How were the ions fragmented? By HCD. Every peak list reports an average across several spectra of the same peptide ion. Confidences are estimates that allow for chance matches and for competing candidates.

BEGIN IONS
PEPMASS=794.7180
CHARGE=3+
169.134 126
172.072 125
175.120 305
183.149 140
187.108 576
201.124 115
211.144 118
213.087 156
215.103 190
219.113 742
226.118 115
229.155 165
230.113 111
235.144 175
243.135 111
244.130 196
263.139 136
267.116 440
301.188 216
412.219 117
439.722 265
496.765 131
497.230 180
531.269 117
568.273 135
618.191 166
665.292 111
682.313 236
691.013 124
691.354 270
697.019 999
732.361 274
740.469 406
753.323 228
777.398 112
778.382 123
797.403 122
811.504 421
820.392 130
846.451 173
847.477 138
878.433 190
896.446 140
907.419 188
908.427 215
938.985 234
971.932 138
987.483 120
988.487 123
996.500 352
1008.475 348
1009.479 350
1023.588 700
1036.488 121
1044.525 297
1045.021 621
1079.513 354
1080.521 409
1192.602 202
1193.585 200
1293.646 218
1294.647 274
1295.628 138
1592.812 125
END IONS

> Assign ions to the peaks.
- 1045.021: y_20 2+ isotope
- 267.116: a_2
- 1080.521: y_9 isotope
- 1079.513: y_9
- 1009.479: y_8 isotope
- 1008.475: y_8
- 1044.525: y_20 2+
- 1294.647: y_11 isotope
- 691.354: y_5
- 938.985: y_18 2+
- 1293.646: y_11
- 908.427: y_7 isotope
- 1192.602: y_10
- 1193.585: y_10 isotope
- 244.130: y_2-H2O
- 907.419: y_7
- 846.451: y_15 2+
- 820.392: y_6
- 1592.812: y_14
- 987.483: y_19-NH3 2+

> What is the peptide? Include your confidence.
* YMPNGGAVAN(deam)ITLATSESWRDK - 95%

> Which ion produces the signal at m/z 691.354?
m/z 691.354 is assigned as y_5, that is, the last 5 residues (SWRDK), charge 1+.

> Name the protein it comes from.
Single-stranded DNA-binding protein (ssb, P0AGE0), residues 23 to 44.

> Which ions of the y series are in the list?
y5, y6, y7, y8, y9, y10, y11, y14, y15, y18 and y20.